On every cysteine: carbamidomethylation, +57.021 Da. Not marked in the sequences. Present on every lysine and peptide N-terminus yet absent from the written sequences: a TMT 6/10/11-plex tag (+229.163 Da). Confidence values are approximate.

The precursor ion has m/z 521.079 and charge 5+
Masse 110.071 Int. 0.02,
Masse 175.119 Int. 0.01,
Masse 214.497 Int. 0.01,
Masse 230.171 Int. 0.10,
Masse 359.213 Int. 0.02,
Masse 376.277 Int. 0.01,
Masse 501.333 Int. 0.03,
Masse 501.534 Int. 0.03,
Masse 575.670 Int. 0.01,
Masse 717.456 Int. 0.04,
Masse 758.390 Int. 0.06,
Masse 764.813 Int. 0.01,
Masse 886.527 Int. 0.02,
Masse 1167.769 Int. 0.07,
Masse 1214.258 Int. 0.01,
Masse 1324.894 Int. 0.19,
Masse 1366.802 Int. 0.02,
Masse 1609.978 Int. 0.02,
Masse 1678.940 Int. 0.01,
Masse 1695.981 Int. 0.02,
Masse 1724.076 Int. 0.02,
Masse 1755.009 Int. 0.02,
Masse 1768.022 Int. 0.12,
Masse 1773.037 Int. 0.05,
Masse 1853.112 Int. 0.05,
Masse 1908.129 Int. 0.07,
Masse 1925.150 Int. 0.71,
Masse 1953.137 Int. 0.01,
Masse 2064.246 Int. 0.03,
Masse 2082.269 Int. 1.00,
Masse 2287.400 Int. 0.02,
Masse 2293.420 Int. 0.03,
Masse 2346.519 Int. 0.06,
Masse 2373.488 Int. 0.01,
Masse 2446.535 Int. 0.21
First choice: SPVLHFYVRPSGHEGAAPGHTR, probability 60% / KVTFFEPGSGDENGTSNK, probability 10%
Peak assignments, taking the likeliest candidate:
110.071: immonium H
175.119: y1
230.171: whole tag

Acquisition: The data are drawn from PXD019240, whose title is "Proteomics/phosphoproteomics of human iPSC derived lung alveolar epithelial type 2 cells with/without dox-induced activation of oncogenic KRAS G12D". Sample organism: Homo sapiens. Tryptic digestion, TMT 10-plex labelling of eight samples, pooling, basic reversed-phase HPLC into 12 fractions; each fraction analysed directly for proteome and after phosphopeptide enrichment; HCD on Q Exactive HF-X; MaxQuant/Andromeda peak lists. Conditions of this sample: strain: iPSC line with NKX2-1 GFP and SFTPC tdTomato reporters; material: iPSC-derived alveolar epithelial type 2 cells; genotype: doxycycline-inducible KRAS G12D in AAVS1; extract: whole proteome; tmt mix: doxycycline vs vehicle. Digestion protease: trypsin. The mass spectrometer was Q Exactive HF-X. Peaks come from MaxQuant's processed lists, in which most multiply charged fragments are given as 1+.